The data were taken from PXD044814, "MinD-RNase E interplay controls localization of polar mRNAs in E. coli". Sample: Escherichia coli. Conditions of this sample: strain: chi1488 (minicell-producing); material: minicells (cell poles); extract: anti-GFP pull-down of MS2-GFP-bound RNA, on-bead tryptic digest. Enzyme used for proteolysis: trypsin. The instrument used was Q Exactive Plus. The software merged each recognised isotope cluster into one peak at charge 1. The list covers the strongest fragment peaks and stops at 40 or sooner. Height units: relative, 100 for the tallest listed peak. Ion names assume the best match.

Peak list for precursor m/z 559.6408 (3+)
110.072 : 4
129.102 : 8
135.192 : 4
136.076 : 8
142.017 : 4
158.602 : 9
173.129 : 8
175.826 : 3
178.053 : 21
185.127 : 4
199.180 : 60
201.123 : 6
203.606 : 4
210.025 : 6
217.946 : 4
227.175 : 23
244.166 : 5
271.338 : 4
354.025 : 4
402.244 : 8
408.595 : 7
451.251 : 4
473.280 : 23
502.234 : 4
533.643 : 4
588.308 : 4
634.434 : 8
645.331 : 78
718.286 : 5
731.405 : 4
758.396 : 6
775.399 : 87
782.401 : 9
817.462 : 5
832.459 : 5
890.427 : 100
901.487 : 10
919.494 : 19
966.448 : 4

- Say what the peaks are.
  136.076 (immonium Y); 185.127 (b2); 402.244 (y4); 451.251 (b8-H2O++); 473.280 (y5); 588.308 (y6); 645.331 (y7); 731.405 (b6); 758.396 (y8); 782.401 (y15++); 832.459 (b7); 901.487 (b8-H2O); 919.494 (b8)

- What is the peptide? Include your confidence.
  IANRLYTSLGDAAVGR
Estimated confidence: secure, 99%

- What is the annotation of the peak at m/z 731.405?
  The peak at m/z 731.405 belongs to b6, i.e. the first 6 residues (IANRLY), charge 1+.